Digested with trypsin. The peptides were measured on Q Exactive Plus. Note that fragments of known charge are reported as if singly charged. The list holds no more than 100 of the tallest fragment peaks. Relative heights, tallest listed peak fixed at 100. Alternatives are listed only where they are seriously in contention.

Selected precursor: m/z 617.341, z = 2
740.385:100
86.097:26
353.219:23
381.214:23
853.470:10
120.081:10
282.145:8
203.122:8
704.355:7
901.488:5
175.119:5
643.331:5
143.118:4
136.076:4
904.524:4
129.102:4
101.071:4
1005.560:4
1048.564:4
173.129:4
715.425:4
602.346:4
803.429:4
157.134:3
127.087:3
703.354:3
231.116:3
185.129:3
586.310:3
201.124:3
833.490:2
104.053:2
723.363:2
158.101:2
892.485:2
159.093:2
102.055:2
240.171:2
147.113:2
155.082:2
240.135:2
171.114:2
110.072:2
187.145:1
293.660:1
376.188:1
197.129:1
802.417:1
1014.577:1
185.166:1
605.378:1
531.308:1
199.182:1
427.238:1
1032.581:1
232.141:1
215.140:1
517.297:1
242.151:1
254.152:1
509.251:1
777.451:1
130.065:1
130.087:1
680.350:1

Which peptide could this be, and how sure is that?
[-17.0265]-QVAVIPGPAWGR, high

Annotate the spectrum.
175.119: y(1) | 232.141: y(2) | 586.310: y(5) | 643.331: y(6) | 740.385: y(7) | 853.470: y(8) | 427.238: y(8)^2 | 282.145: b(3) | 381.214: b(4) | 723.363: y(7)-17 | 254.152: a(3) | 353.219: a(4) | 127.087: internal PG-28 | 143.118: internal VA-28 | 155.082: internal PG | 171.114: internal VA | 509.251: internal PGPAW | 86.097: imm. L/I | 101.071: imm. Q | 159.093: imm. W

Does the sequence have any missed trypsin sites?
Zero.

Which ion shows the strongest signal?
The peak at m/z 740.385 comes from y(7), that is, the last 7 residues (PGPAWGR), charge 1+.